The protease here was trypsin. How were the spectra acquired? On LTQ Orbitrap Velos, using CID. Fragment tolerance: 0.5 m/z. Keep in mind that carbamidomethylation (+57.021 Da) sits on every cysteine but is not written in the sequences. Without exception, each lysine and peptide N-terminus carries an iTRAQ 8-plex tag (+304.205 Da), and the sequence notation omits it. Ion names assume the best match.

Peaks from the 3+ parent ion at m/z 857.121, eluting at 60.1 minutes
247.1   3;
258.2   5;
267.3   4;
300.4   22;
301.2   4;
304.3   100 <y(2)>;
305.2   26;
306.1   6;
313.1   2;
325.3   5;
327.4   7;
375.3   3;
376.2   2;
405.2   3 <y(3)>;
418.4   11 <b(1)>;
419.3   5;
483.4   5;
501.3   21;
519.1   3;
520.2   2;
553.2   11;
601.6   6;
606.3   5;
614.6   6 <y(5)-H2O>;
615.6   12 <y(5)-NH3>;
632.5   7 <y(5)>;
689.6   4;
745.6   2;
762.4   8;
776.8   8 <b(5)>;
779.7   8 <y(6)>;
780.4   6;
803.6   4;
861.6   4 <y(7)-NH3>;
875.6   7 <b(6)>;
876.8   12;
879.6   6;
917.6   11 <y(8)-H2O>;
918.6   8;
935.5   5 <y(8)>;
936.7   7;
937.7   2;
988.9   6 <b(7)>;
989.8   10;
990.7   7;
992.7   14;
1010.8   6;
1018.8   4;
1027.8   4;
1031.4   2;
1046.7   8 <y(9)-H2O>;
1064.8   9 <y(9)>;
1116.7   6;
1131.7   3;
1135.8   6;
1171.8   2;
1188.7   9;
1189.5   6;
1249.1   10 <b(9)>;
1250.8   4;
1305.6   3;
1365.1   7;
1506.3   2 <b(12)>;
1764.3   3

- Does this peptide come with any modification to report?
  Yes. Modification(s): oxidation on M16.

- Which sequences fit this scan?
  1. ISDGVVLFIDAAEGVM(ox)LNTER | almost certain, 99%